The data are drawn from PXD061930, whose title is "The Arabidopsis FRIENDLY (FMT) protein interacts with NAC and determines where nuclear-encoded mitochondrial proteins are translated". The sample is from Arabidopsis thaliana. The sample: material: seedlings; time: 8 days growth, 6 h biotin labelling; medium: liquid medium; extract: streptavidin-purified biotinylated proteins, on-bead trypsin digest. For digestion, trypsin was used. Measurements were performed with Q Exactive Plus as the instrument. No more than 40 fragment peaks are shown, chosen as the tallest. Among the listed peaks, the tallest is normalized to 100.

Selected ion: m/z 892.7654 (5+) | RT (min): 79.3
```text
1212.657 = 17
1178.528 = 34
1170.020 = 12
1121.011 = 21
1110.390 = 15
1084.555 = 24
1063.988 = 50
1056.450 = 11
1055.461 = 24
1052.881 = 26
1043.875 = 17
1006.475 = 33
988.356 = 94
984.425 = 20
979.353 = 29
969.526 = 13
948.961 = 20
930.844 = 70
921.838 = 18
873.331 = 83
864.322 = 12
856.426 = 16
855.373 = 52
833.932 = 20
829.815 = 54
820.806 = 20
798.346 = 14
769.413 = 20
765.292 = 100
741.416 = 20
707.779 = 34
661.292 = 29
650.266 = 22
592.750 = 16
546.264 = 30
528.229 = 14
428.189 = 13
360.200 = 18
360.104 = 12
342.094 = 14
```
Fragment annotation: 765.292 = y15²⁺, 988.356 = y19²⁺, 873.331 = y17²⁺, 930.844 = y18²⁺, 829.815 = y16²⁺, 855.373 = y9, 1063.988 = b18²⁺, 707.779 = y14²⁺, 1178.528 = b20²⁺, 1006.475 = b17²⁺, 546.264 = y6, 979.353 = y19-H2O²⁺, 661.292 = y7, 1052.881 = y20²⁺, 1055.461 = y11, 1084.555 = b9, 650.266 = y13²⁺, 1121.011 = b19²⁺, 833.932 = b14²⁺, 741.416 = b6, 820.806 = y16-H2O²⁺, 948.961 = b16²⁺, 769.413 = b13²⁺, 984.425 = y10, 360.200 = y4, 921.838 = y18-H2O²⁺, 1212.657 = b10, 1043.875 = y20-H2O²⁺, 592.750 = y12²⁺, 1110.390 = y21²⁺, 798.346 = y8, 342.094 = int EDD-H2O, 528.229 = y11²⁺, 428.189 = y9²⁺, 969.526 = b8, 1170.020 = b20-NH3²⁺, 864.322 = y17-H2O²⁺, 360.104 = int EDD
Ranking:
#1 LEEQKIDLDKPEVEDDDDNDEDDSEDDDEAEGHDGEAGGR [probable, 90%]
PTMs: none
Mass error: +6.6 ppm
Matched intensity: 98%
Protein match: Nascent polypeptide-associated complex subunit alpha-like protein 3 (At5g13850, Q6ICZ8)
Residues: 13-52
Protein's organism: Arabidopsis thaliana